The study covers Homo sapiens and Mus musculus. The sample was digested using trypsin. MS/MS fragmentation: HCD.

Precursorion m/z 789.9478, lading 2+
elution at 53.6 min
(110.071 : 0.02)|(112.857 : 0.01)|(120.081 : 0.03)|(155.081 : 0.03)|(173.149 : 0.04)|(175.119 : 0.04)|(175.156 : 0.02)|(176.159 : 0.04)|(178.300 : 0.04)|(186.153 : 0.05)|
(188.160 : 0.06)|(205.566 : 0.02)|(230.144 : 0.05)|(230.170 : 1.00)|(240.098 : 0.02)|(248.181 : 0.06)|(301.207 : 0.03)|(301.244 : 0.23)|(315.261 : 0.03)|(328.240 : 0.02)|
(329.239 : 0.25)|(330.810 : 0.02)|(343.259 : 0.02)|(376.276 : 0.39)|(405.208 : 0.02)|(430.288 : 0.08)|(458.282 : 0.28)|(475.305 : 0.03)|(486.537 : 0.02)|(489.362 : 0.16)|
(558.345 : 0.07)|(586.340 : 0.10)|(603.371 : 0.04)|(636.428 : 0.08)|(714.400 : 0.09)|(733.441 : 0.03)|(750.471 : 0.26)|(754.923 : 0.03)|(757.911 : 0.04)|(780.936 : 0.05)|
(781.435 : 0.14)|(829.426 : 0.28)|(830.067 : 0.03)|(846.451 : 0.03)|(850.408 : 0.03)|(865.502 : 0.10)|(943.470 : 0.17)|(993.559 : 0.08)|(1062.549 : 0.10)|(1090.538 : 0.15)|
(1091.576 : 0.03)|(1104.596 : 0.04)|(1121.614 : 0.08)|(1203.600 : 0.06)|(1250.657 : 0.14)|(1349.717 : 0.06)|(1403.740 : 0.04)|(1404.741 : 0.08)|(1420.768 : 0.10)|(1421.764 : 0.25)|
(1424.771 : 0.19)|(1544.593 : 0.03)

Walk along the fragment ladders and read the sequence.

A precursor at m/z 789.9478 with charge 2+ means a neutral mass of 1577.881 Da.

y series | from C-terminus | start H2O + H+ (19.018):
y1 376.276: +357.258 = K(+229.16)
y2 489.362: +113.086 = L/I
y3 636.428: +147.066 = F
y4 750.471: +114.043 = N
y5 865.502: +115.031 = D
y6 993.559: +128.057 = Q
y7 1121.614: +128.055 = Q
y8 1250.657: +129.043 = E
Final y -> MH+: 328.23 = V with the terminal +229.16

b ladder as read from the N-terminus, with a proton (1.007) as the base:
b1 329.239: +328.232 = V with the terminal +229.16
b2 458.282: +129.043 = E
b3 586.340: +128.058 = Q
b4 714.400: +128.060 = Q
b5 829.426: +115.026 = D
b6 943.470: +114.044 = N
b7 1090.538: +147.068 = F
What is left from the last b ion to MH+ less water: 470.34 = a gap that fits K(+229.16) + L/I (order open)

The match is the peptide (tmt)-VEQQDNFLK(tmt). Its calculated mass is 1577.882 Da. These steps cannot tell L from I.

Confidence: 0.99
Matched peaks:
376.276: y1
489.362: y2
636.428: y3
750.471: y4
865.502: y5
993.559: y6
1121.614: y7
1250.657: y8
329.239: b1
458.282: b2
586.340: b3
714.400: b4
829.426: b5
943.470: b6
1090.538: b7
733.441: y4-NH3
1104.596: y7-NH3
301.244: a1
430.288: a2
558.345: a3
1062.549: a7
780.936: precursor-H2O^2+
781.435: precursor-NH3^2+
120.081: Imm-F
230.170: whole tag